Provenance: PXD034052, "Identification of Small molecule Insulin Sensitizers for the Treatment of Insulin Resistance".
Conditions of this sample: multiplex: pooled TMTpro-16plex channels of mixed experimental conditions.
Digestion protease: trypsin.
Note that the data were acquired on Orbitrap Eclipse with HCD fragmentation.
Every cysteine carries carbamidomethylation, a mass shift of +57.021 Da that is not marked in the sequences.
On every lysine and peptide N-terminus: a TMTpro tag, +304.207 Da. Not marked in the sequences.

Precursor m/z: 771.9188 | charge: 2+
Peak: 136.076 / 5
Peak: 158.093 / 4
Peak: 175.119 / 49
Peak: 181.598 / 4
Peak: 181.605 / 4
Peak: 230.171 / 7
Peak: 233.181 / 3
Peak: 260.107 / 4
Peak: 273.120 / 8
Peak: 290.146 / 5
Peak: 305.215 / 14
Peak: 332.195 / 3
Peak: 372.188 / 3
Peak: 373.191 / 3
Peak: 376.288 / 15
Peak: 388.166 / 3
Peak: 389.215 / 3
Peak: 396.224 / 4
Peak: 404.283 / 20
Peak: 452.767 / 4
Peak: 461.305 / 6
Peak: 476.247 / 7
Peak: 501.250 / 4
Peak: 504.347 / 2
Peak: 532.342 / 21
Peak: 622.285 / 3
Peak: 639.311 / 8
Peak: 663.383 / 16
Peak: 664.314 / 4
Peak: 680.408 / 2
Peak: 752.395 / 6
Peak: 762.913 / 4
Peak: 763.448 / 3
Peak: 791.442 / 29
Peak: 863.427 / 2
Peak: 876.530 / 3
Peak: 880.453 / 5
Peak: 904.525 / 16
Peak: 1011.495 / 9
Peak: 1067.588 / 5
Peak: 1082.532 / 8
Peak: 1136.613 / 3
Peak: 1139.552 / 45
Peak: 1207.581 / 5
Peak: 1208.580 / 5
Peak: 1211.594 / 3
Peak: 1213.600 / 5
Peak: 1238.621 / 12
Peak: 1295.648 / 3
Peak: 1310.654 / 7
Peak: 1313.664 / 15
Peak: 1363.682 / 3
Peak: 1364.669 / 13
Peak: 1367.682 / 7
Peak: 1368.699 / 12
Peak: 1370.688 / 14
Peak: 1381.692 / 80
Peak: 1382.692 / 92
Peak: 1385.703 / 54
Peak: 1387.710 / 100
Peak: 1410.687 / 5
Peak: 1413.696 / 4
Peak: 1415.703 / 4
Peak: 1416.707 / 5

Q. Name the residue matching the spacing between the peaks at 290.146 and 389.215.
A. The step is 99.069; valine (V) has residue mass 99.068 and matches it.

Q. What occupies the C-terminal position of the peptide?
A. That is arginine (R).

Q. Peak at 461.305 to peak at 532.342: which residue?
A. The residue matching the gap of 71.037 is alanine (A), residue mass 71.037.

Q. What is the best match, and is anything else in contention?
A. VGAMQLYSVDR
Certainty: 99%

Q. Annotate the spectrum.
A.
| m/z | ion |
|---|---|
| 136.076 | imm. Y |
| 158.093 | y1-17 |
| 175.119 | y1 |
| 260.107 | internal-GAM |
| 273.120 | y2-17 |
| 290.146 | y2 |
| 305.215 | tag ion |
| 372.188 | y3-17 |
| 373.191 | internal-MQL |
| 376.288 | a1 |
| 388.166 | internal-GAMQ |
| 389.215 | y3 |
| 404.283 | b1 |
| 461.305 | b2 |
| 476.247 | y4 |
| 504.347 | a3 |
| 532.342 | b3 |
| 622.285 | y5-17 |
| 639.311 | y5 |
| 663.383 | b4 |
| 752.395 | y6 |
| 762.913 | prec-18(2+) |
| 763.448 | a5 |
| 791.442 | b5 |
| 863.427 | y7-17 |
| 876.530 | a6 |
| 880.453 | y7 |
| 904.525 | b6 |
| 1011.495 | y8 |
| 1067.588 | b7 |
| 1082.532 | y9 |
| 1136.613 | b8-18 |
| 1139.552 | y10 |